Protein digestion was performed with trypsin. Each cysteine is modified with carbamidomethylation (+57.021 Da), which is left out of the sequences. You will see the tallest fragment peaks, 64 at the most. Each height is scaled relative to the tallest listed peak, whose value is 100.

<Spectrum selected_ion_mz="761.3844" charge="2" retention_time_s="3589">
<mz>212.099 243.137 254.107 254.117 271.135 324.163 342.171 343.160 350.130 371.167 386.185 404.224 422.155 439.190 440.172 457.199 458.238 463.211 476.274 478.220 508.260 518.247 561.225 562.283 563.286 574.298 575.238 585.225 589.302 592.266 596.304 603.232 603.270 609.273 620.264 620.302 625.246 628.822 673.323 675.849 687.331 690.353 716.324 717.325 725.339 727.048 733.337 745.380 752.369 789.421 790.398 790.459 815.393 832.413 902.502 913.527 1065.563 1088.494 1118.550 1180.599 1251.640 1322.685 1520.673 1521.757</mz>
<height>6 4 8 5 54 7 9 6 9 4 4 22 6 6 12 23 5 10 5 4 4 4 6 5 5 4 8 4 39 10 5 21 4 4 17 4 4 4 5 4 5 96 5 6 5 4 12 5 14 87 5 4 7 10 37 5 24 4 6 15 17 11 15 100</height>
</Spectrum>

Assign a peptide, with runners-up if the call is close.
NGVADYIVTGQWAK (very high, 99%)

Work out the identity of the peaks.
* 404.224 = y3
* 589.302 = y5
* 690.353 = y6
* 789.421 = y7
* 902.502 = y8
* 1065.563 = y9
* 1180.599 = y10
* 1251.640 = y11
* 675.849 = y12^2+
* 271.135 = b3
* 342.171 = b4
* 457.199 = b5
* 620.264 = b6
* 733.337 = b7
* 832.413 = b8
* 1118.550 = b11
* 673.323 = y6-NH3
* 254.117 = b3-NH3
* 324.163 = b4-H2O
* 439.190 = b5-H2O
* 440.172 = b5-NH3
* 603.232 = b6-NH3
* 716.324 = b7-NH3
* 815.393 = b8-NH3
* 592.266 = a6
* 752.369 = precursor-H2O^2+
* 1521.757 = precursor
* 343.160 = int. GVAD
* 350.130 = int. ADY
* 463.211 = int. ADYI

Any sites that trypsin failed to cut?
It has none.

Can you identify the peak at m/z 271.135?
The signal at m/z 271.135 is annotated b3: the first 3 residues (NGV), charge 1+.